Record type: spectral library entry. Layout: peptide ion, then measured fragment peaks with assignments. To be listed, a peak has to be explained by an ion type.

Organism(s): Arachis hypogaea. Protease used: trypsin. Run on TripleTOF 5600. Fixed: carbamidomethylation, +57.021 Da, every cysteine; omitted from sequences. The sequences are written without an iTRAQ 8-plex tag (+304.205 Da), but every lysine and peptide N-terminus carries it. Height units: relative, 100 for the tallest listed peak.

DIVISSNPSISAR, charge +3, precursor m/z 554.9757
158.092/6 y1-NH3,
175.120/22 y1,
305.212/6 cleaved tag,
316.161/6 y3-NH3,
333.190/11 y3,
420.238/100 b1,
505.331/12 a2,
533.321/92 b2,
604.391/6 a3,
613.325/9 y6-NH3,
630.355/60 y6,
632.394/51 b3,
745.481/10 b4,
814.421/6 y8-NH3,
831.424/10 y8,
918.450/20 y9,
1031.557/7 y10
Reliability: 0.99

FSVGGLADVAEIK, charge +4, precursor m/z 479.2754
451.315/100 y1,
511.319/11 a2,
521.303/32 b2-H2O,
564.397/10 y2,
638.375/15 b3,
693.435/11 y3,
695.399/13 b4,
734.408/6 b5-H2O,
752.424/32 b5,
764.478/19 y4,
1051.566/27 b8
Reliability: 0.99